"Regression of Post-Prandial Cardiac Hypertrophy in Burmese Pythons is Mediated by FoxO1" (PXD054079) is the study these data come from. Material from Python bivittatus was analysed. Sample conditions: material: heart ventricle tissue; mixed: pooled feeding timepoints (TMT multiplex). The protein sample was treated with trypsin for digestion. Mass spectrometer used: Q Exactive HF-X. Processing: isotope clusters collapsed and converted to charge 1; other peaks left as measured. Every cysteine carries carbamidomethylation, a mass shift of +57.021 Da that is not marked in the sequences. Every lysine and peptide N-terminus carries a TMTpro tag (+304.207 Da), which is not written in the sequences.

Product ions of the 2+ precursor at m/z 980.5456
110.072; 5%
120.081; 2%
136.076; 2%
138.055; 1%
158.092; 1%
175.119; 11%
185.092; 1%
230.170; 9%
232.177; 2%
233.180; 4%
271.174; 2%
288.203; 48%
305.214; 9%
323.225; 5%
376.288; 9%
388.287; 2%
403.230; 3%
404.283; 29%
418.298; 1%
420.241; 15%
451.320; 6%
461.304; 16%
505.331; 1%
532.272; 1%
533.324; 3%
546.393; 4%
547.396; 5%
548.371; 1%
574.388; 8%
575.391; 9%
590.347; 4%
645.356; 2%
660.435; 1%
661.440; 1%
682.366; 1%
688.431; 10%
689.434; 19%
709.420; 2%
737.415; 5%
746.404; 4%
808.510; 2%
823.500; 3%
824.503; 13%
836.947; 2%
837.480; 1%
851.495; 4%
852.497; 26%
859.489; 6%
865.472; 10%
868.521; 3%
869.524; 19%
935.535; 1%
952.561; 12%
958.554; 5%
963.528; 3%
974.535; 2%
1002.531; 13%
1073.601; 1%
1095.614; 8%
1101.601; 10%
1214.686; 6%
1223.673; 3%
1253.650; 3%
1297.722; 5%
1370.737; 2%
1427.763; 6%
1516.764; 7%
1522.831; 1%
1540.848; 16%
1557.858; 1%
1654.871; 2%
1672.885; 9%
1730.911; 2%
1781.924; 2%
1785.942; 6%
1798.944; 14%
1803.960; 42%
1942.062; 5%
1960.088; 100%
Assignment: DLGFQHVLTIEDIR (0.99)
Mods: only the fixed ones
Calculated monoisotopic mass: 1959.0750 Da
Share of listed intensity explained: 51%
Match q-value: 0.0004
Precursor neutral mass: 1959.077 Da
Peaks accounted for: 175.119 is y1, 288.203 is y2, 403.230 is y3, 532.272 is y4, 645.356 is y5, 746.404 is y6, 859.489 is y7, 958.554 is y8, 1095.614 is y9, 1223.673 is y10, 1370.737 is y11, 1427.763 is y12, 1540.848 is y13, 420.241 is b1, 533.324 is b2, 590.347 is b3, 737.415 is b4, 865.472 is b5, 1002.531 is b6, 1101.601 is b7, 1214.686 is b8, 1557.858 is b11, 1672.885 is b12, 836.947 is b12++, 158.092 is y1-NH3, 271.174 is y2-NH3, 1522.831 is y13-H2O, 1297.722 is b9-H2O, 1654.871 is b12-H2O, 505.331 is a2, 709.420 is a4, 837.480 is a5, 974.535 is a6, 1073.601 is a7, 1960.088 is prec, 110.072 is imm(H), 120.081 is imm(F), 305.214 is whole tag